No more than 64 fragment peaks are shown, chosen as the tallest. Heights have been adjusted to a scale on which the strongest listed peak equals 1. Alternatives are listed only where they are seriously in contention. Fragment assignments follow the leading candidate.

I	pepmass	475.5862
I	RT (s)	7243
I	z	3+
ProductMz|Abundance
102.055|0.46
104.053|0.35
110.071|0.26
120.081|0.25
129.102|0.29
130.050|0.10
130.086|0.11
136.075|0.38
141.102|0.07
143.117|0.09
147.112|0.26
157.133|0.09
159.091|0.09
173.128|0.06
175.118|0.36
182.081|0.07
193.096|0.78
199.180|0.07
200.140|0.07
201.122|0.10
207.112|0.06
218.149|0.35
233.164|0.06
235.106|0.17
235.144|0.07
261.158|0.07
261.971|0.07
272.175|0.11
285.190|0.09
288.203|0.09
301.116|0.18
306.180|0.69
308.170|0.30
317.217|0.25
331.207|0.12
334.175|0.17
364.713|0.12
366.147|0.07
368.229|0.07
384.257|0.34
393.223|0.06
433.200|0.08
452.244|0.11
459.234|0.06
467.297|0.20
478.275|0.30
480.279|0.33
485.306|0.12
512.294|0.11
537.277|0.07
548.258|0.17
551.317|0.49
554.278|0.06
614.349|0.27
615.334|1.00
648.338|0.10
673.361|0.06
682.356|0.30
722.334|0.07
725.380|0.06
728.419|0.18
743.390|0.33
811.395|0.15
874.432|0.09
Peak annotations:
147.112 y1
218.149 y2
317.217 y3
480.279 y4
551.317 y5
682.356 y6
811.395 y7
285.190 b3
384.257 b4
485.306 b5
614.349 b6
743.390 b7
874.432 b8
129.102 y1-H2O
130.086 y1-NH3
200.140 y2-H2O
201.122 y2-NH3
467.297 b5-H2O
725.380 b7-H2O
334.175 int AYV
366.147 int MAY
102.055 imm. E
104.053 imm. M
136.075 imm. Y
Peptide candidates:
#1 KGVVTEEMAYVAK: confident, 99%
Modifications: none
Molecular formula: C63H105N15O20S
Share of listed intensity explained: 45%
Bond coverage: 10 of 12
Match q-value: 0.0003
Precursor neutral mass: 1423.737 Da

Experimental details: Conditions of this sample: organism: Synechococcus; treatment: cyanophage infection. The digest was prepared with trypsin. Mass spectrometer Q Exactive, fragmentation HCD.